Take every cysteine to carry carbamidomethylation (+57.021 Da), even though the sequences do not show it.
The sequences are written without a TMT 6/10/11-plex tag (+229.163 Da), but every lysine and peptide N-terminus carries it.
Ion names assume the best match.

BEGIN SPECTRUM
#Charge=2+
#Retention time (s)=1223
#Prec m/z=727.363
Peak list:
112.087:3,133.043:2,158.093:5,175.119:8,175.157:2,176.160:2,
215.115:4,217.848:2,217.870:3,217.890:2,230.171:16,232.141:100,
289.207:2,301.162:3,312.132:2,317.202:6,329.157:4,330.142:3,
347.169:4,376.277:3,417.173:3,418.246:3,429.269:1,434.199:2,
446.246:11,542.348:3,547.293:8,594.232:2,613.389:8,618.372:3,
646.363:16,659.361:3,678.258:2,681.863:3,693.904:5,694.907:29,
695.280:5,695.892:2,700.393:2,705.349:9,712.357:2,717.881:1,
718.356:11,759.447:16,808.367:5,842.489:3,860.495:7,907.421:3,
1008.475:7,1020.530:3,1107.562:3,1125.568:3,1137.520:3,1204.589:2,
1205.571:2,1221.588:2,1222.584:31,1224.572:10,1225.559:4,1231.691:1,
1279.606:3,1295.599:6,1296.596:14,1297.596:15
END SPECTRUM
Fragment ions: 175.119 (y1 +R) | 232.141 (y2 +G) | 347.169 (y3 +N[+0.9840]) | 434.199 (y4 +S) | 594.232 (y5 +C) | 695.280 (y6 +T) | 808.367 (y7 +L) | 1008.475 (y9 +TV) | 1137.520 (y10 +E) | 317.202 (b1 +S) | 446.246 (b2 +E) | 547.293 (b3 +T) | 646.363 (b4 +V) | 759.447 (b5 +L) | 860.495 (b6 +T) | 1020.530 (b7 +C) | 1107.562 (b8 +S) | 1222.584 (b9 +N[+0.9840]) | 1279.606 (b10 +G) | 158.093 (y1-NH3) | 215.115 (y2-NH3) | 329.157 (y3-H2O) | 330.142 (y3-NH3) | 417.173 (y4-NH3) | 678.258 (y6-NH3) | 842.489 (b6-H2O) | 289.207 (a1) | 418.246 (a2) | 618.372 (a4) | 718.356 (parent-H2O 2+) | 112.087 (imm. R-NH3) | 133.043 (imm. C(cam)) | 230.171 (intact tag)
Best match: SETVLTCSN[+0.9840]GR
Certainty: 99%
Lower-ranked matches: -
Modifications: deamidation on N9; Molecular formula: C55[13C]4H101N16[15N]O23S; Monoisotopic mass: 1452.7081 Da; Intensity explained: 67%; Bonds covered: 10 of 10; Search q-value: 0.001; Precursor neutral mass: 1452.711 Da

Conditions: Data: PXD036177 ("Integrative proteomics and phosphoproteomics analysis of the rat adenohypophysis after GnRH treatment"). Biological source: Rattus norvegicus. Sample details: material: adenohypophysis; multiplexed conditions: negative control and GnRH (gonadorelin) treated. The proteins had been digested by trypsin. Tandem mass spectra were obtained on Q Exactive HF by means of HCD fragmentation.